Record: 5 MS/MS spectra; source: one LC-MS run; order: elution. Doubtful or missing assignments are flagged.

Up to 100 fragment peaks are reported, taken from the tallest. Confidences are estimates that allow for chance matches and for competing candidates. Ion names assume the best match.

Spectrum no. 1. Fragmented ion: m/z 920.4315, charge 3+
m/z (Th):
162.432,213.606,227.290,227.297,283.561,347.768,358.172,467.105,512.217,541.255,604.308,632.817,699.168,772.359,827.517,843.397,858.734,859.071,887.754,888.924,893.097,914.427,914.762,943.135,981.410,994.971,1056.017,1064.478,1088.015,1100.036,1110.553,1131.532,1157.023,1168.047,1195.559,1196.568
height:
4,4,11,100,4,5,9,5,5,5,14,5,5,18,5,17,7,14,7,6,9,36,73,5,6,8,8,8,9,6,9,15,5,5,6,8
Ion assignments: 358.172 = y7^2 | 512.217 = int PP(+15.99)GPM(+15.99) | 541.255 = b12^2 | 604.308 = y13^2 | 632.817 = y14^2 | 772.359 = y8 | 843.397 = y9 | 858.734 = y28^3 | 859.071 = y28^3 iso1 | 914.427 = prec-H2O^3 | 914.762 = prec-NH3^3 | 1056.017 = y23-CH4SO^2 | 1064.478 = b12-NH3 | 1088.015 = y23^2 | 1110.553 = y12 | 1131.532 = y24^2 | 1195.559 = y26^2
Best hit: QGPSGASGERGPP(+15.99)GPM(+15.99)GPPGLAGPP(+15.99)GESGR
Est. probability: 25%
Other possibilities: QGPSGASGERGPP(+15.99)GP(+15.99)MGPPGLAGPP(+15.99)GESGR (confidence 10%)
Same sequence; the site is what is uncertain.

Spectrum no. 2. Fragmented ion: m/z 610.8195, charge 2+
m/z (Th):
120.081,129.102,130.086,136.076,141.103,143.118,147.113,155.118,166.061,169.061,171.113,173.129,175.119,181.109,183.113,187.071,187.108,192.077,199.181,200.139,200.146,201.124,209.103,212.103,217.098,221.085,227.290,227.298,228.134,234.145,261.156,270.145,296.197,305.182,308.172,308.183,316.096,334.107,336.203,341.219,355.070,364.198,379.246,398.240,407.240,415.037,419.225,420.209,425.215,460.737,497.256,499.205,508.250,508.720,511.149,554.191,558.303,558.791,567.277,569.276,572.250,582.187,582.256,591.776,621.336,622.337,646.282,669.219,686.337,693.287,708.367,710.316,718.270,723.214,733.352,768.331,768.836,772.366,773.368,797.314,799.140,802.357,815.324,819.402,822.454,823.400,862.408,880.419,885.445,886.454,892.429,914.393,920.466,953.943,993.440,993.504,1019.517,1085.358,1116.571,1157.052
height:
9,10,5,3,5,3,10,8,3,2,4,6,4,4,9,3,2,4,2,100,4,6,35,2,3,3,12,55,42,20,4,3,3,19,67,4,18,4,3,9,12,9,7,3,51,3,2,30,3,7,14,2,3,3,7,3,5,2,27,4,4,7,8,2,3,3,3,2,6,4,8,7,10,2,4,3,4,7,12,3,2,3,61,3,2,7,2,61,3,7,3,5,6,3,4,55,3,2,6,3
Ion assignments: 129.102 = y1-H2O | 130.086 = y1-NH3 | 147.113 = y1 | 200.139 = a2 | 228.134 = b2 | 261.156 = y2 | 341.219 = b3 | 398.240 = b4 | 419.225 = y4 | 497.256 = y9^2 | 582.256 = y5 | 693.287 = y6-NH3 | 710.316 = y6 | 823.400 = y7 | 862.408 = y8-H2O | 880.419 = y8 | 993.504 = y9
Best hit: NIIGLQM(+31.99)GTNK
Est. probability: 90%

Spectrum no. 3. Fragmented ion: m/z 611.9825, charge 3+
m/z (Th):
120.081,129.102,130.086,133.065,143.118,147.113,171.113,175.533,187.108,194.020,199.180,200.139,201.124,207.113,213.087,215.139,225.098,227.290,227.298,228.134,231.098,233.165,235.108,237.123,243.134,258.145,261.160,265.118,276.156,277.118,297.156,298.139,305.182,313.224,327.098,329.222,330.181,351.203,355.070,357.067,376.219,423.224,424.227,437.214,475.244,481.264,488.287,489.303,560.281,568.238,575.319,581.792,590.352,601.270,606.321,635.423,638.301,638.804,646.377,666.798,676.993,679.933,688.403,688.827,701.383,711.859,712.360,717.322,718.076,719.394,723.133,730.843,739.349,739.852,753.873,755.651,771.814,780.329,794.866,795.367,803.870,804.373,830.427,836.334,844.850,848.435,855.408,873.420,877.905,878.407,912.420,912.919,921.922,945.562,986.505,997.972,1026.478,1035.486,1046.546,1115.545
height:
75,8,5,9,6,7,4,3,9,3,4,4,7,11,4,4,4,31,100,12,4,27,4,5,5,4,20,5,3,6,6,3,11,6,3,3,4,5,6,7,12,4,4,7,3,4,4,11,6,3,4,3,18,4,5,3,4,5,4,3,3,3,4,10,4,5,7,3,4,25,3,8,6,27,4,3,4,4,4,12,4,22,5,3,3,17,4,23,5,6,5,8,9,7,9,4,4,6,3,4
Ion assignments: 129.102 = y1-H2O | 130.086 = y1-NH3 | 147.113 = y1 | 200.139 = y2-H2O | 201.124 = y2-NH3 | 215.139 = a2 | 243.134 = b2 | 305.182 = y3 | 376.219 = y4 | 437.214 = b7^2 | 481.264 = y9^2 | 489.303 = y5 | 590.352 = y6 | 701.383 = y7-H2O | 719.394 = y7 | 830.427 = y8-H2O | 848.435 = y8 | 855.408 = b7-H2O | 873.420 = b7 | 986.505 = b8 | 1115.545 = b9
Best hit: LEK(+58.01)TIDDLEETLASAK
Est. probability: 70%

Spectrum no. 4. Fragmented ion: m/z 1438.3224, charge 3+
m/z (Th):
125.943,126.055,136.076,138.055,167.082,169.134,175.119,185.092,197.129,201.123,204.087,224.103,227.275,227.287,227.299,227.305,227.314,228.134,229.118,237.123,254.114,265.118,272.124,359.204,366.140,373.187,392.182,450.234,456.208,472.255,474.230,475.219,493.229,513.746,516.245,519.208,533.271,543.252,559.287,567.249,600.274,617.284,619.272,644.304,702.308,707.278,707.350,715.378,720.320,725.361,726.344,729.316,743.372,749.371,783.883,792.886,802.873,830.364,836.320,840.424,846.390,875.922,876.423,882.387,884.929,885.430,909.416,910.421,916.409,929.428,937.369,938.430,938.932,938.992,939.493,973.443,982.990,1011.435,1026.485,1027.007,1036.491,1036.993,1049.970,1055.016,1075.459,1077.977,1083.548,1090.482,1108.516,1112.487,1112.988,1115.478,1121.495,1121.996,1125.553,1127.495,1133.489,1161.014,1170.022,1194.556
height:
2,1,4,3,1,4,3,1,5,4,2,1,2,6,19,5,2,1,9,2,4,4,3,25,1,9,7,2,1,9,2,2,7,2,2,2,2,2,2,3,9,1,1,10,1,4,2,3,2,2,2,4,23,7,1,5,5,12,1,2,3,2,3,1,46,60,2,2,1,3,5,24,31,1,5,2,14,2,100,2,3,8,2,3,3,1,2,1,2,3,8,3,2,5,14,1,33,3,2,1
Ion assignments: none
Best hit: unknown

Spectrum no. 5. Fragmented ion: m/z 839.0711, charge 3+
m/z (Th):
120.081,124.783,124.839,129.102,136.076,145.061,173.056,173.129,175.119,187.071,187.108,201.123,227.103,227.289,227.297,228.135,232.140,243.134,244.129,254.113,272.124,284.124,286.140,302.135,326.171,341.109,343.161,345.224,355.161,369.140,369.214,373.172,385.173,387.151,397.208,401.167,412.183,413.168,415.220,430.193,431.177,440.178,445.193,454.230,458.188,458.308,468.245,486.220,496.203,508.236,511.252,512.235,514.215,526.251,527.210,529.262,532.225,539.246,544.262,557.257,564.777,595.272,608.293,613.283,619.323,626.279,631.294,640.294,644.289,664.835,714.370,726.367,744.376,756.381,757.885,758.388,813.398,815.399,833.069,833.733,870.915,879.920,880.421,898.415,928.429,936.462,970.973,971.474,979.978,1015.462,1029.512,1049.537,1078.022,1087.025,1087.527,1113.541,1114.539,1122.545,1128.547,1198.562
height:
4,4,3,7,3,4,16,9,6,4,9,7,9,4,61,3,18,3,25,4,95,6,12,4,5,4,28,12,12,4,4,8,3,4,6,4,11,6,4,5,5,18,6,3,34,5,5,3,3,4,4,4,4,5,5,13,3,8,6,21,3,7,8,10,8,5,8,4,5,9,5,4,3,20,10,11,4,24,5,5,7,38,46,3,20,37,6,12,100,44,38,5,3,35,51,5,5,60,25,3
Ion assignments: none
Best hit: unassigned

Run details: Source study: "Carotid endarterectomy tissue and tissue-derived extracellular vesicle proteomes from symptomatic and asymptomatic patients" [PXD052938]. Taxonomy: Homo sapiens. Peptides were produced with trypsin as the protease. Spectra were recorded on Orbitrap Exploris 480 using HCD fragmentation.